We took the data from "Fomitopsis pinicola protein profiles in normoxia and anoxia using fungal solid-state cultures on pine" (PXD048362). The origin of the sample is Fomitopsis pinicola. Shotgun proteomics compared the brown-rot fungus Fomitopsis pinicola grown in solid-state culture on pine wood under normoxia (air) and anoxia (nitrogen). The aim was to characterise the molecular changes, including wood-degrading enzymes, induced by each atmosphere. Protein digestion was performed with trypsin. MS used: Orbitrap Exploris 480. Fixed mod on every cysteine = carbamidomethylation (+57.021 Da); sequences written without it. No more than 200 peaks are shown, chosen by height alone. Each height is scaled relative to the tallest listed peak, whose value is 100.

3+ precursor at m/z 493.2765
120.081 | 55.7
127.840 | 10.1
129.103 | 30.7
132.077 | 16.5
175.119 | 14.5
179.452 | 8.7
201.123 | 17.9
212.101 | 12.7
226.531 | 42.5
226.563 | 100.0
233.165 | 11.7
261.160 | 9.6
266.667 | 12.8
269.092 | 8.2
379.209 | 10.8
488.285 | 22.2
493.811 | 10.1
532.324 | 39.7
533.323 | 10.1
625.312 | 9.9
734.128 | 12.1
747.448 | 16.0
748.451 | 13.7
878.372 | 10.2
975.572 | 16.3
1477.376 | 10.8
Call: NQFLDLSKPLFR
Chance of being right: 0.90
PTMs: none
Elemental formula: C69H108N18O18
Calculated mass: 1476.8089 Da
Intensity explained: 38%
Cleavages seen: 4 of 11
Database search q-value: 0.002
Protein match: Ceramide very long chain fatty acid hydroxylase (FOMPIDRAFT_1025049, S8F714)
Stretches of unproven order: N1-L4, D5-L6, S7-K8, P9-F11
Assignments:
  120.081 imm. F
  175.119 y1
  266.667 y4^2+
  488.285 y8^2+
  532.324 y4
  533.323 y4 isotope
  747.448 y6
  748.451 y6 isotope
  975.572 y8